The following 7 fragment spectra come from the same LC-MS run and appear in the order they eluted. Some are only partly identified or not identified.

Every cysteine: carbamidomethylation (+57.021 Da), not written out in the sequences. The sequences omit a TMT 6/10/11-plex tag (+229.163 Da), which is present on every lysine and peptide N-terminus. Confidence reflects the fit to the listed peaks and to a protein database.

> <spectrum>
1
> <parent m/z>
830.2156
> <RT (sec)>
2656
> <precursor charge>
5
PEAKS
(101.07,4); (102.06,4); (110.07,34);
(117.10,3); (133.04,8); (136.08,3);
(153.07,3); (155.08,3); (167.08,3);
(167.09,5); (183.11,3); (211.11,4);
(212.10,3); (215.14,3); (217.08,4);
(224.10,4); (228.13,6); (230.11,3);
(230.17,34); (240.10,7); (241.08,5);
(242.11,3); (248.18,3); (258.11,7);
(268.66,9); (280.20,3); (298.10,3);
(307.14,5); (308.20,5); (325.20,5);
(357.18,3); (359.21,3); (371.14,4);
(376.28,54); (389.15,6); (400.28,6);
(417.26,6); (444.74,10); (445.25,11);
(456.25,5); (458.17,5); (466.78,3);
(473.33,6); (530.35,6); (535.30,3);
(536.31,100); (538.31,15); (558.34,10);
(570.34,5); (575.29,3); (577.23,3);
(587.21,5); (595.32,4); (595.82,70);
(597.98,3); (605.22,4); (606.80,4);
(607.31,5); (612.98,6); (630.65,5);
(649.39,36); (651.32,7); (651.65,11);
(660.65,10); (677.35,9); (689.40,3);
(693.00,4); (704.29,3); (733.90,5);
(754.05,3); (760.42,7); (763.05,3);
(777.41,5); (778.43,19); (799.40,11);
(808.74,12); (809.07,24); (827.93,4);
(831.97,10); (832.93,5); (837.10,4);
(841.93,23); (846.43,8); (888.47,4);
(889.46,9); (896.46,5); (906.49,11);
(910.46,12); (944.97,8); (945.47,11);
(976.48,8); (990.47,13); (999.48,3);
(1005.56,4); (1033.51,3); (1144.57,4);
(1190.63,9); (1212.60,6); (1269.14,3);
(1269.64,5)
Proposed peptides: unknown

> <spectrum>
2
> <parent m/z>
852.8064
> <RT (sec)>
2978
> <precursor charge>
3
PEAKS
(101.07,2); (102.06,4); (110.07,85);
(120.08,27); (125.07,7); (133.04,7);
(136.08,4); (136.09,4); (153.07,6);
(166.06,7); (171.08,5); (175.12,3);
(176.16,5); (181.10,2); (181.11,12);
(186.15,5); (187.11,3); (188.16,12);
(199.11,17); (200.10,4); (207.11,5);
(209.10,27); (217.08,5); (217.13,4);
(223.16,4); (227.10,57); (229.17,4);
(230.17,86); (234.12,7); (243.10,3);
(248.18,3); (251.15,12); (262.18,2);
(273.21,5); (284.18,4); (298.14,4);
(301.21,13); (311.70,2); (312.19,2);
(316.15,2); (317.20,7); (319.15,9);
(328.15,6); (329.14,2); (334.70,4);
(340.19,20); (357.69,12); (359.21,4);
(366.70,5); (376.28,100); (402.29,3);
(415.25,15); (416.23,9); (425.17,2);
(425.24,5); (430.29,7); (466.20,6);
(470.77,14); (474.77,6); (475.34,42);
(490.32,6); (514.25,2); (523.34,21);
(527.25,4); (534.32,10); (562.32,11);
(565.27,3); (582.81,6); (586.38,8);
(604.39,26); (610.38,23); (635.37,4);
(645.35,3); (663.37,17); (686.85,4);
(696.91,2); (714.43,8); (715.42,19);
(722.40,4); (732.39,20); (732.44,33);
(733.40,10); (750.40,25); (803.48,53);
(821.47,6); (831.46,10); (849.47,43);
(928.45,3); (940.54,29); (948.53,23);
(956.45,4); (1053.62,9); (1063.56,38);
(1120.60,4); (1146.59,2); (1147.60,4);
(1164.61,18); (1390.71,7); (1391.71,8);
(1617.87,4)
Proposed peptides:
1. ANFTSVVDTPEIIHAQQ(+0.98)VK (99%)
Backbone bonds with an ion: 17 of 18
Ion assignments: 376.28 y1, 475.34 y2, 604.39 y3, 732.44 y4, 803.48 y5, 940.54 y6, 470.77 y6^2, 1053.62 y7, 696.91 y10^2, 301.21 b1, 415.25 b2, 562.32 b3, 663.37 b4, 750.40 b5, 849.47 b6, 948.53 b7, 1063.56 b8, 1164.61 b9, 1390.71 b11, 586.38 y3-H2O, 714.43 y4-H2O, 715.42 y4-NH3, 645.35 b4-H2O, 732.39 b5-H2O, 831.46 b6-H2O, 1146.59 b9-H2O, 273.21 a1, 534.32 a3, 635.37 a4, 722.40 a5, 821.47 a6, 181.10 internal-TP-H2O, 181.11 internal-HA-CO, 187.11 internal-SV, 199.11 internal-TP, 200.10 internal-AQ, 209.10 internal-HA, 217.08 internal-DT, 223.16 internal-IH-CO, 227.10 internal-PE, 251.15 internal-IH, 298.14 internal-VDT-H2O, 316.15 internal-VDT, 328.15 internal-TPE, 329.14 internal-AQQ(+0.98), 340.19 internal-PEI, 466.20 internal-HAQQ(+0.98), 101.07 imm. Q, 102.06 imm. E, 110.07 imm. H, 120.08 imm. F, 230.17 intact tag, 1391.71 b11 13C

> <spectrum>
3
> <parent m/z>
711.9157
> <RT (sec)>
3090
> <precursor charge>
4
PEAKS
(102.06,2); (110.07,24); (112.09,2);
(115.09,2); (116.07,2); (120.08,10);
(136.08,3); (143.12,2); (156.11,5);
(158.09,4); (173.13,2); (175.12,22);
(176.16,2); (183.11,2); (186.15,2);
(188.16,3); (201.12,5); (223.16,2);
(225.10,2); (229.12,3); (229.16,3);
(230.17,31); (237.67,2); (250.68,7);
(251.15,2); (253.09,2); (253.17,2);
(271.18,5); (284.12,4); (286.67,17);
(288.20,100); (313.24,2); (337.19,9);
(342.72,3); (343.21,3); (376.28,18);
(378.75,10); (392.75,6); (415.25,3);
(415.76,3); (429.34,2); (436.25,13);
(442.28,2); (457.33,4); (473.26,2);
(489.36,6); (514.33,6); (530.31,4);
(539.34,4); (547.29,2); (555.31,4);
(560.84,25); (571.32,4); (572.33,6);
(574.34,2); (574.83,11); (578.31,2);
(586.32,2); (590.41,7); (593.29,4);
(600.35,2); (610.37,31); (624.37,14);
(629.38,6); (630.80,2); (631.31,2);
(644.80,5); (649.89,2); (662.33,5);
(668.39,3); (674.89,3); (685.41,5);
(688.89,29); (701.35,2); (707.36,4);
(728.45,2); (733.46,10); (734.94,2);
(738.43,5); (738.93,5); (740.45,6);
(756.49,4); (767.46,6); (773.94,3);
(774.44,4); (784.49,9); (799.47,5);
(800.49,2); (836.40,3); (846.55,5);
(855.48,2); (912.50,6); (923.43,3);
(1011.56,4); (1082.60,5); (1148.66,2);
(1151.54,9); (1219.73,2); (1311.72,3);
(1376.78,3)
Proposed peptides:
1. ARDIVPGD(-18.01)IVEVAVGDKVPADIR (60%)
2. ARDIVPGD(-18.01)IVEVAVGDKVPADLR (25%)
Ion assignments (first sequence): 175.12 y1, 288.20 y2, 571.32 y5, 514.33 y7^2, 600.35 y9^2, 649.89 y10^2, 734.94 y12^2, 229.16 b2^2, 572.33 b3, 286.67 b3^2, 343.21 b4^2, 784.49 b5, 392.75 b5^2, 1148.66 b9, 574.83 b9^2, 624.37 b10^2, 1376.78 b11, 688.89 b11^2, 738.43 b12^2, 773.94 b13^2, 158.09 y1-NH3, 271.18 y2-NH3, 555.31 b3-NH3, 668.39 b4-NH3, 767.46 b5-NH3, 756.49 a5, 201.12 internal-DI-CO, 229.12 internal-DI, 284.12 internal-PAD, 429.34 internal-KV-CO, 457.33 internal-KV, 530.31 internal-GDK, 593.29 internal-PGD(-18.01)IVE, 629.38 internal-VGDK, 102.06 imm. E, 112.09 imm. R-NH3, 230.17 intact tag, 738.93 b12^2 13C, 774.44 b13^2 13C

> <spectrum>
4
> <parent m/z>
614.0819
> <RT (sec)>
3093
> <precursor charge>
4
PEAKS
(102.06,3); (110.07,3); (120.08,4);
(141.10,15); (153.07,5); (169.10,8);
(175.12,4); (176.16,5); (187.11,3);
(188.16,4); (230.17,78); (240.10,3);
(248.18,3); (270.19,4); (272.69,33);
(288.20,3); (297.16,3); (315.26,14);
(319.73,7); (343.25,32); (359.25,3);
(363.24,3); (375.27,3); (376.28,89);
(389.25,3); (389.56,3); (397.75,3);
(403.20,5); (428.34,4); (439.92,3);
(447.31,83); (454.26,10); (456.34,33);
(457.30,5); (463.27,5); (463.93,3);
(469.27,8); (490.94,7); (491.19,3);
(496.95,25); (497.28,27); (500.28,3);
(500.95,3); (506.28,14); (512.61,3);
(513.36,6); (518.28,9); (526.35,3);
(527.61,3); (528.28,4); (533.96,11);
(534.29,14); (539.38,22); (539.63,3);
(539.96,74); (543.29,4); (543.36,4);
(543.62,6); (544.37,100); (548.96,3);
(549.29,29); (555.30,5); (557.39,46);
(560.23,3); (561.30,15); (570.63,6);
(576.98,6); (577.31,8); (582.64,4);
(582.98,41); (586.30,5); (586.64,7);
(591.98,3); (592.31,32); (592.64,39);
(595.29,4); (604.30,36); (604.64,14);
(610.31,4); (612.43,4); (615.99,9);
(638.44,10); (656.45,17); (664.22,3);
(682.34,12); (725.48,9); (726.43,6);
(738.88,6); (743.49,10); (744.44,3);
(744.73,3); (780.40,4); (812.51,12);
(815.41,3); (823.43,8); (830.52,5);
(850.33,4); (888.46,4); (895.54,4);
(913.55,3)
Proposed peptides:
1. IITVSSM(+15.99)LGVPAQEEAPAK plus a calcium ion in place of two protons (+37.947 Da), site not determined (90%)
Source protein: Thiamine-triphosphatase (Thtpa, Q8JZL3)
Ion assignments: 376.28 y1, 447.31 y2, 544.37 y3, 272.69 y3^2, 744.44 y5, 604.30 y9^2, 682.34 y11^2, 738.88 y12^2, 343.25 b1, 456.34 b2, 557.39 b3, 656.45 b4, 743.49 b5, 830.52 b6, 359.25 y1-NH3, 526.35 y3-H2O, 595.29 y9-H2O^2, 539.38 b3-H2O, 638.44 b4-H2O, 725.48 b5-H2O, 812.51 b6-H2O, 913.55 b7-CH4SO, 315.26 a1, 428.34 a2, 141.10 internal-PA-CO, 169.10 internal-PA, 187.11 internal-VS, 297.16 internal-PAQ, 664.22 internal-PAQE(+37.95)EA, 102.06 imm. E, 230.17 intact tag

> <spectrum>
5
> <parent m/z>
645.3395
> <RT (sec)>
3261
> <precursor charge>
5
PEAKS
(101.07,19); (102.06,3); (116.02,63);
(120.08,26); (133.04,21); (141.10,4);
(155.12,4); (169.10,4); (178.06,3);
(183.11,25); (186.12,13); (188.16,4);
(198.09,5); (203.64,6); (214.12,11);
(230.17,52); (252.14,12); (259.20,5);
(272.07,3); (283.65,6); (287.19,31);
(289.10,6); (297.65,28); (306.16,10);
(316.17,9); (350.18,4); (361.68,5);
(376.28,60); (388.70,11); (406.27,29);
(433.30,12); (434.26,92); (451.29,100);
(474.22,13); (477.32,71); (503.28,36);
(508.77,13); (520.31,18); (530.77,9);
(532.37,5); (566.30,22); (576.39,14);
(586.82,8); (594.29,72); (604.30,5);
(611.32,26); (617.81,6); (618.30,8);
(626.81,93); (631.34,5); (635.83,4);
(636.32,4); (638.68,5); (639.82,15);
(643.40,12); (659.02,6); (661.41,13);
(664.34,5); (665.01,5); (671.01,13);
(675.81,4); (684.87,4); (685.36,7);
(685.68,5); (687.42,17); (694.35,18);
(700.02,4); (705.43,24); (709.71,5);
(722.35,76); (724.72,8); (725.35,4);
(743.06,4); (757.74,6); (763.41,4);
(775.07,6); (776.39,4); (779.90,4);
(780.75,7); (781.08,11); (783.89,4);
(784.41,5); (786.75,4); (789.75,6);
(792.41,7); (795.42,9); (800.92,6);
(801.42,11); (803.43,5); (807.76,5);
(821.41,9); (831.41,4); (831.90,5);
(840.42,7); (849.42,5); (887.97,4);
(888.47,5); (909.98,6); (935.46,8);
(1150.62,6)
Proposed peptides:
1. GFCQVNVVDRPGPPVGPVIFDEVTK with a calcium ion in place of two protons (+37.947 Da) (unlocalised) (90%)
Source protein: Titin (Ttn, A2ASS6)
Ion assignments: 376.28 y1, 477.32 y2, 576.39 y3, 705.43 y4, 909.98 y15^2, 659.02 y16^3, 763.41 y19^3, 801.42 y20^3, 287.19 b1, 434.26 b2, 594.29 b3, 722.35 b4, 821.41 b5, 935.46 b6, 779.90 b12^2, 687.42 y4-H2O, 694.35 b10-NH3^2, 259.20 a1, 406.27 a2, 566.30 a3, 101.07 imm. Q, 102.06 imm. E, 120.08 imm. F, 133.04 imm. C(cam), 230.17 intact tag

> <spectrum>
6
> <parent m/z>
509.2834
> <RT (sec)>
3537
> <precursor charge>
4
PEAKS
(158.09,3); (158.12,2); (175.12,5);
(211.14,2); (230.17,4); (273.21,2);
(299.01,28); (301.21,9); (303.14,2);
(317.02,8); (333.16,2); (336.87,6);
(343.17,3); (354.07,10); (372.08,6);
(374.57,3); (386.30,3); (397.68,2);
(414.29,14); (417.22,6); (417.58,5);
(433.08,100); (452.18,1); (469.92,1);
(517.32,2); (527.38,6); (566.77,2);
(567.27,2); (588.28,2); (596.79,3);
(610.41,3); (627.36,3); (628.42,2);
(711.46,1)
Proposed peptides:
1. AILTTIGVLEEPLGNAR plus a calcium ion in place of two protons (+37.947 Da), site not determined (90%)
Source protein: Serine/threonine-protein phosphatase 6 regulatory subunit 2 (Ppp6r2, Q8R3Q2)
Ion assignments: 175.12 y1, 417.22 y4, 627.36 y6, 397.68 y7^2, 596.79 y11^2, 301.21 b1, 414.29 b2, 527.38 b3, 628.42 b4, 158.09 y1-NH3, 343.17 y3-NH3, 610.41 b4-H2O, 711.46 b5-H2O, 273.21 a1, 386.30 a2, 230.17 intact tag

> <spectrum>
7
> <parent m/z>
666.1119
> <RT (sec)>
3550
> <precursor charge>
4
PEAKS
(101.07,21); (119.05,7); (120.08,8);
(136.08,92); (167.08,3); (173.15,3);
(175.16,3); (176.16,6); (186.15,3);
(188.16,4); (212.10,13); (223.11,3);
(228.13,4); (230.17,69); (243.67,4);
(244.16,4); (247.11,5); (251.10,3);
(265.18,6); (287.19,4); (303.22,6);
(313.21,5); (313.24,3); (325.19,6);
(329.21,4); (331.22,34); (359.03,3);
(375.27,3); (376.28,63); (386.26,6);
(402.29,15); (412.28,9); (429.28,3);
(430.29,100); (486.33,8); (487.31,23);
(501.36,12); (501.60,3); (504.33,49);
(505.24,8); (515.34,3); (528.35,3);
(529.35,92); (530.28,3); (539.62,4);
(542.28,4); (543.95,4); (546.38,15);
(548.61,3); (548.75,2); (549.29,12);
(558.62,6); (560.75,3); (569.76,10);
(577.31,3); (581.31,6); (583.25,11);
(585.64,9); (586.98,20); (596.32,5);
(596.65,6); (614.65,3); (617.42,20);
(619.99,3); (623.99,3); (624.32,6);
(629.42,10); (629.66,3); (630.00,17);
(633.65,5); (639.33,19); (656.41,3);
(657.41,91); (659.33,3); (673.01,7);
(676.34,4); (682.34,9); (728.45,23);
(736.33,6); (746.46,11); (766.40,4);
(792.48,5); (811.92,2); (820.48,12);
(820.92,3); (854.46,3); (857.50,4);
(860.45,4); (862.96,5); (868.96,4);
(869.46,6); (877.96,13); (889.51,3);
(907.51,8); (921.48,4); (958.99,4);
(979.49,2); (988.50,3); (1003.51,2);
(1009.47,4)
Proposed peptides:
1. TVVQYSPNLIFSGIEEIQK with a calcium ion in place of two protons (+37.947 Da); the site is not settled (90%)
Source protein: Integrin alpha-1 (Itga1, Q3V3R4)
Ion assignments: 376.28 y1, 504.33 y2, 617.42 y3, 746.46 y4, 542.28 y7^2, 659.33 y9^2, 877.96 y13^2, 921.48 y14^2, 331.22 b1, 430.29 b2, 529.35 b3, 657.41 b4, 820.48 b5, 907.51 b6, 486.33 y2-H2O, 487.31 y2-NH3, 244.16 y2-NH3^2, 728.45 y4-H2O, 820.92 y12-NH3^2, 868.96 y13-H2O^2, 869.46 y13-NH3^2, 412.28 b2-H2O, 889.51 b6-H2O, 303.22 a1, 402.29 a2, 501.36 a3, 629.42 a4, 792.48 a5, 212.10 internal-PN, 223.11 internal-YS-CO, 228.13 internal-VQ, 251.10 internal-YS, 325.19 internal-PNL, 101.07 imm. Q, 120.08 imm. F, 136.08 imm. Y, 230.17 intact tag

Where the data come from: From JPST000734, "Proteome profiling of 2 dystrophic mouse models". The sample was prepared from Mus musculus. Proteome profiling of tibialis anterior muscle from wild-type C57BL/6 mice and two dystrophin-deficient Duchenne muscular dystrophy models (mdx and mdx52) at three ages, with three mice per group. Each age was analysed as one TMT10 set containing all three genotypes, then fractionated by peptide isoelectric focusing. Recorded for this sample: strain: C57BL/6 background; material: tibialis anterior muscle; health: mixed: healthy and Duchenne muscular dystrophy models; multiplexed genotypes: wild type, mdx, mdx52 (3 mice each); fraction: IEF fraction 58. Cleavage enzyme: trypsin. The instrument was Q Exactive, and the fragmentation method was HCD.